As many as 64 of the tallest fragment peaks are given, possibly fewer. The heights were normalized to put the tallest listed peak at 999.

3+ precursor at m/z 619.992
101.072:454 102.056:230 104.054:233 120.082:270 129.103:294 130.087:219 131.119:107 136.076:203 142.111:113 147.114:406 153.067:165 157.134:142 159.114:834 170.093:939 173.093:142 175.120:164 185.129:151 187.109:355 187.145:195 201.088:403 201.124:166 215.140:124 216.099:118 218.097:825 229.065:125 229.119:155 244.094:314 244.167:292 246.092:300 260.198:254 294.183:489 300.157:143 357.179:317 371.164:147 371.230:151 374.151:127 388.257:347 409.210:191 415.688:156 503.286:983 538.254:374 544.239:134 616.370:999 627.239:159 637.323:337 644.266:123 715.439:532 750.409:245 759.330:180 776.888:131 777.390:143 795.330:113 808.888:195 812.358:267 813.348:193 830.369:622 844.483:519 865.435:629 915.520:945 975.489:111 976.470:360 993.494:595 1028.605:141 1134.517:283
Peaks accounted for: 147.114 [y1] | 260.198 [y2] | 388.257 [y3] | 503.286 [y4] | 616.370 [y5] | 715.439 [y6] | 844.483 [y7] | 915.520 [y8] | 1028.605 [y9] | 187.109 [b2] | 544.239 [b5] | 759.330 [b7] | 830.369 [b8] | 129.103 [y1-H2O] | 130.087 [y1-NH3] | 371.230 [y3-NH3] | 812.358 [b8-H2O] | 813.348 [b8-NH3] | 159.114 [a2] | 157.134 [int. AI-CO] | 173.093 [int. AE-CO] | 185.129 [int. AI] | 201.088 [int. AE] | 201.124 [int. EV-CO] | 216.099 [int. SQ] | 229.119 [int. EV] | 244.094 [int. N[+0.9840]Q] | 300.157 [int. AEV] | 357.179 [int. LN[+0.9840]Q] | 101.072 [immonium Q] | 102.056 [immonium E]
Top hit: SVQNDSQAIAEVLN[+0.9840]QLK 95%
Mods: deamidation on N14
Calculated mass: 1856.9480 Da
Backbone bonds with an ion: 12 of 16
Protein match: Desmoplakin (DSP, P15924)
Species: Homo sapiens
Order taken from the database: S1-V2, Q3-D5, S6-Q7

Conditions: The material is from Homo sapiens. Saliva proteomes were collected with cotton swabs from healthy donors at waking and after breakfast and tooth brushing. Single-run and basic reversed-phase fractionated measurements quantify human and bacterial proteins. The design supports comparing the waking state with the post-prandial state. Experimental condition: material: saliva; clinical group: healthy; fraction: 3. Peptides were produced with trypsin as the protease. Fragmentation used: HCD.